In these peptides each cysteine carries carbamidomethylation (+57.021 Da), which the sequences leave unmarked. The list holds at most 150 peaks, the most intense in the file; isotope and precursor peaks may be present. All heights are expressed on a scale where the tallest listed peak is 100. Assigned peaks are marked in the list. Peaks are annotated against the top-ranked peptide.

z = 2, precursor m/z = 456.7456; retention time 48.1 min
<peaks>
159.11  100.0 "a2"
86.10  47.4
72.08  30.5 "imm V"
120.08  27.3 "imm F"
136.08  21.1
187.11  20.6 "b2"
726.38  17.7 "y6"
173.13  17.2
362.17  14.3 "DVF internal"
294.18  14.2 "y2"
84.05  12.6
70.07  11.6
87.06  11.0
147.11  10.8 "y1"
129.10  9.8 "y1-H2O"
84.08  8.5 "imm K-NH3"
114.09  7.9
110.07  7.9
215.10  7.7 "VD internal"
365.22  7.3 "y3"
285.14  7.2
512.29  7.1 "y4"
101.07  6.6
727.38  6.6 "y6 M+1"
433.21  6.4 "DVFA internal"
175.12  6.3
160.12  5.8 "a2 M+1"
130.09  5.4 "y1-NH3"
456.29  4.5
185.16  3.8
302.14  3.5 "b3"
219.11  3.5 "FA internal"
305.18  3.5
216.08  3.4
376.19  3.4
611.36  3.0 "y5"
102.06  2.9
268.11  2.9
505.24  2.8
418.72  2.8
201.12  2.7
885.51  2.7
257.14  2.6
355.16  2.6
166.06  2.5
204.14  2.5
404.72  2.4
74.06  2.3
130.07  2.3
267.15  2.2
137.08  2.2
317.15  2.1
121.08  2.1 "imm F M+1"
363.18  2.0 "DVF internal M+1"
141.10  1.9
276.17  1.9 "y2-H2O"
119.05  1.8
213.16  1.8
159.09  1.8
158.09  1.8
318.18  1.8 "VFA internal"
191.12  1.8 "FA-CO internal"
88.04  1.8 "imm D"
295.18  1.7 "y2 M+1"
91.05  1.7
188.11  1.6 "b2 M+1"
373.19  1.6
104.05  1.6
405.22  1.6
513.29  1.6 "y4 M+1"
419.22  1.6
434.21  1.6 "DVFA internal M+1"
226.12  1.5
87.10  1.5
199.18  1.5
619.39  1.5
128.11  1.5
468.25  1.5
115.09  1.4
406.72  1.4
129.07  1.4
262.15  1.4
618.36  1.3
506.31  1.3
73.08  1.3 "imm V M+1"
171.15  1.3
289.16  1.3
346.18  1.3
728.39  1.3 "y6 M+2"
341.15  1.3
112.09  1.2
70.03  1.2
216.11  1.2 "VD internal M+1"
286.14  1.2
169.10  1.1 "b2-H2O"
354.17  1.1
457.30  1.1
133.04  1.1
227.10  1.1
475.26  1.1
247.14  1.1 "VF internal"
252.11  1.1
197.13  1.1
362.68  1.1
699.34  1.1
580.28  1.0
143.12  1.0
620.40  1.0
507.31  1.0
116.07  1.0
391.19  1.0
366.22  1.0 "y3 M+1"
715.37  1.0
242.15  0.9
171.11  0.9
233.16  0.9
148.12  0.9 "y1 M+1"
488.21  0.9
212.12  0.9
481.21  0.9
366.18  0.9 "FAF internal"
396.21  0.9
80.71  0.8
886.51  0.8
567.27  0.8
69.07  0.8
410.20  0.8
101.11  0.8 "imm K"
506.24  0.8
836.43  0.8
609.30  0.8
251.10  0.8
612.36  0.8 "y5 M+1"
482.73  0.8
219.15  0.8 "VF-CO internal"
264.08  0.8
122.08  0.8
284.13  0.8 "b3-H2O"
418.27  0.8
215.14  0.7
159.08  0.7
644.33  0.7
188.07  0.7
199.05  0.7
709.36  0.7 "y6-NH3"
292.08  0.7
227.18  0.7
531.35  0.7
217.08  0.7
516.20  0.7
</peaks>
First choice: SVDVFAFK
How sure: 99%
Elemental formula: C44H65N9O12; Calculated monoisotopic mass: 911.4753 Da; Explained intensity: 53%; Cleavages seen: 6 of 7; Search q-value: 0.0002; Precursor neutral mass: 911.477 Da; Order not fixed by the main ion series: S1-V2

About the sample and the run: Protease: trypsin. For these spectra the fragmentation method was HCD.